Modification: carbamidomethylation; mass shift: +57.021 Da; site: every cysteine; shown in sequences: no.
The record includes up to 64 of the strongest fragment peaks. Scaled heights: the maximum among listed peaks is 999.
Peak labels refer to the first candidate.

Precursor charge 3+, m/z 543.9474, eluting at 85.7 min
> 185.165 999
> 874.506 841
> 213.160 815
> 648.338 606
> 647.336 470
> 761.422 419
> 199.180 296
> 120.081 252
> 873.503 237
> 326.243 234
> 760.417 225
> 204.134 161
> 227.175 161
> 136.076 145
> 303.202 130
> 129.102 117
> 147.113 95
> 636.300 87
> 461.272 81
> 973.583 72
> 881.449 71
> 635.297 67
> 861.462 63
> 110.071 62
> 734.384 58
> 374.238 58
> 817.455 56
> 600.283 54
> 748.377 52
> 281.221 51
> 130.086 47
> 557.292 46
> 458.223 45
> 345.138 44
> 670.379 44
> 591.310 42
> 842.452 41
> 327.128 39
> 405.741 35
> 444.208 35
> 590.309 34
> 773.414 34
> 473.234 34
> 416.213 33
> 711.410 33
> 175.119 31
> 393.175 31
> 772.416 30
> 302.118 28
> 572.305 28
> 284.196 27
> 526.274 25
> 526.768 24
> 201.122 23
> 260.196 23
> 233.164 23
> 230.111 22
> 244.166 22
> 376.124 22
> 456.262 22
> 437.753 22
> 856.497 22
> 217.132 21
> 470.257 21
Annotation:
* 147.113 = y1
* 260.196 = y2
* 734.384 = y6
* 881.449 = y7
* 473.234 = b4
* 636.300 = b5
* 129.102 = y1-H2O
* 130.086 = y1-NH3
* 817.455 = y7-CH4SO
* 120.081 = Imm-F
* 136.076 = Imm-Y
Best hit: DKTQYIFNNM(ox)VLK
Conf.: high
Formula: C73H116N18O22S; Precursor mass error: -1.8 ppm; Share of listed intensity explained: 12%; Cleavages seen: 6 of 12; Taxon: Mus musculus; Observed mass: 1628.820 Da; Residues the ladder does not order: D1-Q4, N8-V11
Likely co-fragmented peptide: LVLLGESAVGK (2+, m/z 543.33): y2 204.134, b2 213.160, y3 303.202, b3 326.243, y4 374.238, y5 461.272, y6 590.309, y7 647.336, y8 760.417, y9 873.503

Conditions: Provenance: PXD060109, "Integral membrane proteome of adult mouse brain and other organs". Sample source (organism): Mus musculus. The sample: genotype: wild type; material: intestine; extract: integral membrane fraction (carbonate-extracted); time: adult. For digestion, trypsin was used.